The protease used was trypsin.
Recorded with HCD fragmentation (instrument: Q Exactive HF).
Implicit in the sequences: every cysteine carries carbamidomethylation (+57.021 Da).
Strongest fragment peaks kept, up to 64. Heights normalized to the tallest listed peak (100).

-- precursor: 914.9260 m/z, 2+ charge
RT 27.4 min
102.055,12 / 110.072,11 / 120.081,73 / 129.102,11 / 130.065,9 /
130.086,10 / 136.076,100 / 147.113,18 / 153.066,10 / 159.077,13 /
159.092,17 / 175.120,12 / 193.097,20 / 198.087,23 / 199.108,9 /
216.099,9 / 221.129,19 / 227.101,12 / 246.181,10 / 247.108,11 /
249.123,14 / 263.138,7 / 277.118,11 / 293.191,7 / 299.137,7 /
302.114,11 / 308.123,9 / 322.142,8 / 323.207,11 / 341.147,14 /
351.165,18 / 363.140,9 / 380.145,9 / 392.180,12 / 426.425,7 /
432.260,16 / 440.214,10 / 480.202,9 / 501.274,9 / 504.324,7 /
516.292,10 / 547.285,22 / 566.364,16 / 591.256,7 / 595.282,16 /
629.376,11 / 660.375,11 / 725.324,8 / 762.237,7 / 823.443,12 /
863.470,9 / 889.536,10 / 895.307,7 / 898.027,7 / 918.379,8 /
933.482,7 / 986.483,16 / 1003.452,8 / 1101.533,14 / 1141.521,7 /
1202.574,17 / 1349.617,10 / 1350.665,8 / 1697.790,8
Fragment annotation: 147.113 (y1+ +K) | 246.181 (y2+ +V) | 432.260 (y3+ +W) | 547.285 (y4+ +N[Deamidated]) | 660.375 (y5+ +I) | 823.443 (y6+ +Y) | 986.483 (y7+ +Y) | 1101.533 (y8+ +D) | 1202.574 (y9+ +T) | 1349.617 (y10+ +F) | 159.077 (b2+ +AS) | 216.099 (b3+ +G) | 480.202 (b5+ +YT) | 129.102 (y1-H2O+) | 130.086 (y1-NH3+) | 198.087 (b3-H2O+) | 221.129 (TF-CO internal) | 249.123 (TF internal) | 302.114 (N[Deamidated]W internal) | 308.123 (SGY internal) | 322.142 (GYT internal) | 380.145 (TDY internal) | 392.180 (YIN[Deamidated] internal) | 120.081 (Imm-F) | 136.076 (Imm-Y) | 159.092 (Imm-W)
Leading candidate: ASGYTFTDYYIN[Deamidated]WVK
Reliability: secure, 99%
Modified residues: deamidation on N12
Precursor error: +1.0 ppm
Matched intensity: 57%
Cleavages seen: 12 of 14
Residues whose order the peaks leave open: A1-S2, Y4-T5